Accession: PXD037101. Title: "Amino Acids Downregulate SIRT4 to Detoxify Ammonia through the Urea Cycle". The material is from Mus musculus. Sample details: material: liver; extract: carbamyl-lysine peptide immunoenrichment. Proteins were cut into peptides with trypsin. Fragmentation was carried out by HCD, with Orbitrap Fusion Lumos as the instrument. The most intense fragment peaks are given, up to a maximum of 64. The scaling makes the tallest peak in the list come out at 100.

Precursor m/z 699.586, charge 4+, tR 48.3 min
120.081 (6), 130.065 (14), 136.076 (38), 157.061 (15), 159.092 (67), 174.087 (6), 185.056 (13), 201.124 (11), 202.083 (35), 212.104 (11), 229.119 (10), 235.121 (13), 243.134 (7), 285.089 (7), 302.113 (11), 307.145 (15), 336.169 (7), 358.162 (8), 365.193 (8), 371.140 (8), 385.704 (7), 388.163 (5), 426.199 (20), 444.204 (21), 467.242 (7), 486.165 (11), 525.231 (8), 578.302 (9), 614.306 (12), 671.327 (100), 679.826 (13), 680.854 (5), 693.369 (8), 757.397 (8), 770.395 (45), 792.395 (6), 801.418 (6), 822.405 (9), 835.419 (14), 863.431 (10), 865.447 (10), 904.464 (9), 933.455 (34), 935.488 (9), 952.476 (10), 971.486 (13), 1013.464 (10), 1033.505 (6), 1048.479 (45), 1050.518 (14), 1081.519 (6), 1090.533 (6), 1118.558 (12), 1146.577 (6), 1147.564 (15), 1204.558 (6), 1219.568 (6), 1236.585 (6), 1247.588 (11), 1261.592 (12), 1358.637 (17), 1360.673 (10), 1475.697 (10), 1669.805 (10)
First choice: SNWDLEFPHPTLPNVDYVGGLHC[Carbamidomethyl]K
Probability: 0.99
Modified residues: carbamidomethylation on C23
Cleavages seen: 15 of 23
Peak assignments: imm(F) 120.08, imm(Y) 136.08, imm(W) 159.09, a2 174.09, b2-NH3 185.06, int. DL-CO 201.12, b2 202.08, int. PN 212.10, int. DL 229.12, int. LE 243.13, int. WD 302.11, y2 307.15, y6++ 336.17, int. DLE 358.16, int. GGLH 365.19, b3-NH3 371.14, y7++ 385.70, b3 388.16, int. PNVD 426.20, y3 444.20, y8++ 467.24, b4-NH3 486.17, y5 614.31, y6 671.33, y12++ 679.83, y7 770.40, y15++ 835.42, y8 933.46, y17++ 952.48, b17++ 1013.46, y9 1048.48, y19-H2O++ 1081.52, y19++ 1090.53, y10 1147.56, b22-NH3++ 1236.59, y11 1261.59, y12 1358.64, y15 1669.81